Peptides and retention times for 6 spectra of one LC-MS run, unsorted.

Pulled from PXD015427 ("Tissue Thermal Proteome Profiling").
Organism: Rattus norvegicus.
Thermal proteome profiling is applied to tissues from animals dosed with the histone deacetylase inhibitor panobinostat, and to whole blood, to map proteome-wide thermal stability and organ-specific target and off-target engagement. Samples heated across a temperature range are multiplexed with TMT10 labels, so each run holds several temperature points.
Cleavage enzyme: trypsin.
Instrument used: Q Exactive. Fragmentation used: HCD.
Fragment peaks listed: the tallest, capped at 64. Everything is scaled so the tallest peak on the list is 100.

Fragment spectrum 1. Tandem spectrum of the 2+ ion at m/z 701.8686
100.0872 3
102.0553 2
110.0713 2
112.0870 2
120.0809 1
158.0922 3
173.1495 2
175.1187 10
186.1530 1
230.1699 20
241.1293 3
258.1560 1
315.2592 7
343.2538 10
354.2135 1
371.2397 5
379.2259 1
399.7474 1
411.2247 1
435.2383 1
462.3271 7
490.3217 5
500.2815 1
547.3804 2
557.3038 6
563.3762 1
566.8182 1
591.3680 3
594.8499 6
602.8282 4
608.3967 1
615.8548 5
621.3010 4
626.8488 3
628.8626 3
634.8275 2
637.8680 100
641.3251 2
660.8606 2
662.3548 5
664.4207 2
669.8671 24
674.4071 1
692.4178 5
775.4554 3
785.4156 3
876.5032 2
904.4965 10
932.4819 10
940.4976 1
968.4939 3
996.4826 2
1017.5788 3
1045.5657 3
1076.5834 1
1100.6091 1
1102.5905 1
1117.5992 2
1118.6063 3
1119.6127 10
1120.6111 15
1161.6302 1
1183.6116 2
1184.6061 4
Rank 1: [TMT6plex]-LFTTM[Oxidation]ELM[Oxidation]R, probability 99%
Peak assignments:
mz,ion
669.8671,precursor-CH4SO²⁺
230.1699,tag ion
904.4965,b6-CH4SO
175.1187,y1
343.2538,b1
315.2592,a1
462.3271,a2
490.3217,b2
371.2397,y3-CH4SO
692.4178,b4
1017.5788,b7-CH4SO
775.4554,b5-CH4SO
968.4939,b6
158.0922,y1-NH3
591.3680,b3
664.4207,a4
996.4826,y8-CH4SO
102.0553,E immonium
112.0870,R-NH3 immonium
258.1560,y2-CH4SO
500.2815,y4-CH4SO
674.4071,b4-H2O
120.0809,F immonium
563.3762,a3
940.4976,a6
435.2383,y3
Recorded at 46.9 min

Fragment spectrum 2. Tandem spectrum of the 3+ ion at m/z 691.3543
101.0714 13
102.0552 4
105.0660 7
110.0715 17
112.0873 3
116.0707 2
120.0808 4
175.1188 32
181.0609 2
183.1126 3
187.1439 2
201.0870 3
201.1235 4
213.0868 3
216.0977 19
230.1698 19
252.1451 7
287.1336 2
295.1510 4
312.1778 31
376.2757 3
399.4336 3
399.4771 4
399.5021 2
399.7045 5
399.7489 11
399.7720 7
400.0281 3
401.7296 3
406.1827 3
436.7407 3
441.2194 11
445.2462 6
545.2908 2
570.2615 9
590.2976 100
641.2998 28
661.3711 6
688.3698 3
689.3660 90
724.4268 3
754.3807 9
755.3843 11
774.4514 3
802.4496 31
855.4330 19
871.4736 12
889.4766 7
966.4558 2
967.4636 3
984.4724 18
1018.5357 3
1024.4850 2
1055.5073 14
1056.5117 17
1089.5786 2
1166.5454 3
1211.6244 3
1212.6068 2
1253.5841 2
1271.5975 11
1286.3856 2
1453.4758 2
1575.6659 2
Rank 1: [TMT6plex]-GTSDVLSQAETLAEEHR, probability 99%
Peak assignments:
mz,ion
590.2976,b4
689.3660,b5
175.1188,y1
312.1778,y2
802.4496,b6
641.2998,y5
216.0977,SQ internal
230.1698,tag ion
855.4330,y7
984.4724,y8
110.0715,H immonium
1056.5117,y9 iso1
1055.5073,y9
101.0714,Q immonium
871.4736,b7-H2O
441.2194,y3
754.3807,y6
570.2615,y4
889.4766,b7
661.3711,a5
102.0552,E immonium
201.1235,LS internal
295.1510,y2-NH3
201.0870,AE internal
183.1126,LS-H2O internal
1166.5454,y10-NH3
774.4514,a6
112.0873,R-NH3 immonium
1253.5841,y11-NH3
966.4558,y8-H2O
287.1336,SQA internal
Recorded at 47.6 min

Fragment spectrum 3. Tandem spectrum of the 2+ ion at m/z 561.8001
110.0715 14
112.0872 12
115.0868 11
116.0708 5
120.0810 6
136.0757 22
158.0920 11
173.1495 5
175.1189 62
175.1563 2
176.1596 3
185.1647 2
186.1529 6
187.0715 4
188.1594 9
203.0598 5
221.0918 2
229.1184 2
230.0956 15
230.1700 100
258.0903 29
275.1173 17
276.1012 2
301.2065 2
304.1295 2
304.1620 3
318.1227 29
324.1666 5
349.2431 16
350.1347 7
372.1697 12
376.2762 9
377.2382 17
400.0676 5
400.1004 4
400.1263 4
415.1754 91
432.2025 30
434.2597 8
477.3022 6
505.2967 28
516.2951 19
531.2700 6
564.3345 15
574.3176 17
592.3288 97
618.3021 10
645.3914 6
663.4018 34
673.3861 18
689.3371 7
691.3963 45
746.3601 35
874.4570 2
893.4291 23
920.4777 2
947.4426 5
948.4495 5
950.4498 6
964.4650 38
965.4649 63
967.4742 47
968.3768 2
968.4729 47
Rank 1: [TMT6plex]-FGASVPC[Carbamidomethyl]R, probability 99%
Peak assignments:
mz,ion
230.1700,tag ion
592.3288,b4
415.1754,y3-NH3
175.1189,y1
691.3963,b5
746.3601,y7
663.4018,a5
432.2025,y3
258.0903,PC[Carbamidomethyl] internal
318.1227,y2-NH3
505.2967,b3
673.3861,b5-H2O
574.3176,b4-H2O
377.2382,b1
349.2431,a1
564.3345,a4
230.0956,PC[Carbamidomethyl]-CO internal
112.0872,R-NH3 immonium
158.0920,y1-NH3
618.3021,y5
434.2597,b2
689.3371,y6
477.3022,a3
120.0810,F immonium
531.2700,y4
Recorded at 33.0 min

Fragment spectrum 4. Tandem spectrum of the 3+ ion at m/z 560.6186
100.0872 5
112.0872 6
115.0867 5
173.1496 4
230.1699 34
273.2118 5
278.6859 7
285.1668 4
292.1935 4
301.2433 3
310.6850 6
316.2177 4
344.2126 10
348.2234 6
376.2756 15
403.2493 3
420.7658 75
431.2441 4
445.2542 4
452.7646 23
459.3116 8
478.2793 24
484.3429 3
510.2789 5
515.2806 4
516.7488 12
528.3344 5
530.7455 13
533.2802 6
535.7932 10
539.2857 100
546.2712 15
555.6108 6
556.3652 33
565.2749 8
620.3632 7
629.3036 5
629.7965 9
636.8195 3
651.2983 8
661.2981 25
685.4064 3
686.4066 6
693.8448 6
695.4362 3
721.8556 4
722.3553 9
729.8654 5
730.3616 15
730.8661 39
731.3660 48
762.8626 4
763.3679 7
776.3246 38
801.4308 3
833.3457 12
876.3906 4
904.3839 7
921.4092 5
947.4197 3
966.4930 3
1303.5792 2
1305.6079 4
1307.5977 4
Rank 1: [TMT6plex]-NSDDDGARPM[Oxidation]K[TMT6plex], probability 99%
Peak assignments:
mz,ion
539.2857,precursor-CH4SO³⁺
420.7658,y6-CH4SO²⁺
776.3246,b5
230.1699,tag ion
556.3652,y3-CH4SO
661.2981,b4
478.2793,y7-CH4SO²⁺
452.7646,y6²⁺
546.2712,b3
376.2756,y1
530.7455,b8²⁺
833.3457,b6
344.2126,b1
459.3116,y2-CH4SO
904.3839,b7
620.3632,y3
278.6859,y3-CH4SO²⁺
310.6850,y3²⁺
112.0872,R-NH3 immonium
510.2789,y7²⁺
285.1668,GAR internal
876.3906,a7
316.2177,a1
431.2441,b2
403.2493,a2
Recorded at 16.3 min

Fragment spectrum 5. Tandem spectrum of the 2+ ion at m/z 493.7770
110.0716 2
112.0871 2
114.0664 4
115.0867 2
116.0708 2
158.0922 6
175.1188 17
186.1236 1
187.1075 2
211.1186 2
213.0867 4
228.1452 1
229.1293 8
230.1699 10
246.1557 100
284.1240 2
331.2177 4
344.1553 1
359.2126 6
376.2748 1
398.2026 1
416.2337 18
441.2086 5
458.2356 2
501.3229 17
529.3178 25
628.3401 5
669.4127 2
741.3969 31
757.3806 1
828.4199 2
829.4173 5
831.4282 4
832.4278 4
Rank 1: [TMT6plex]-EGIPDAR, probability 98%
Peak assignments:
mz,ion
246.1557,y2
741.3969,b5
529.3178,b3
416.2337,b2
175.1188,y1
501.3229,a3
230.1699,tag ion
229.1293,y2-NH3
158.0922,y1-NH3
359.2126,b1
441.2086,y4-NH3
628.3401,y6
331.2177,a1
213.0867,PD internal
112.0871,R-NH3 immonium
458.2356,y4
284.1240,PDA internal
228.1452,y2-H2O
344.1553,y3-NH3
Recorded at 25.0 min

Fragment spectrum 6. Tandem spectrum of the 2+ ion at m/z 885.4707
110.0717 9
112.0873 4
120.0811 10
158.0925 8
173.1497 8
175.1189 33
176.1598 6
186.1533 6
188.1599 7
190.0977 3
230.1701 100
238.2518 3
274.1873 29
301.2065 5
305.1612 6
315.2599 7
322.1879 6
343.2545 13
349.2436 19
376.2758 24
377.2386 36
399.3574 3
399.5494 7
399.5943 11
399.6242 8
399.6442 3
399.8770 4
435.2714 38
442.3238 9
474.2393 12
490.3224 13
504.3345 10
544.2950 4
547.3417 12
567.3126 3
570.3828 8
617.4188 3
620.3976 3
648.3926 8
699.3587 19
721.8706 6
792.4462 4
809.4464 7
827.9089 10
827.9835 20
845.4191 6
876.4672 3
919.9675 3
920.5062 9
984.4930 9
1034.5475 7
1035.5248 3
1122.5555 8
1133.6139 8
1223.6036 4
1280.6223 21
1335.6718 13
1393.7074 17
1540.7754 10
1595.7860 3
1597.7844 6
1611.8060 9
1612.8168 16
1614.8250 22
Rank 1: [TMT6plex]-FLGTSGQNVSDIFR, probability 99%
Peak assignments:
mz,ion
230.1701,tag ion
435.2714,y3
377.2386,b1
175.1189,y1
1280.6223,y12
349.2436,a1
1393.7074,y13
1335.6718,b11
490.3224,b2
547.3417,b3
120.0811,F immonium
920.5062,b7
1122.5555,y10
1133.6139,b9
648.3926,b4
158.0925,y1-NH3
1034.5475,b8
322.1879,y2
305.1612,y2-NH3
1223.6036,y11
792.4462,b6
112.0873,R-NH3 immonium
1035.5248,y9
876.4672,precursor-H2O²⁺
620.3976,a4
Recorded at 58.1 min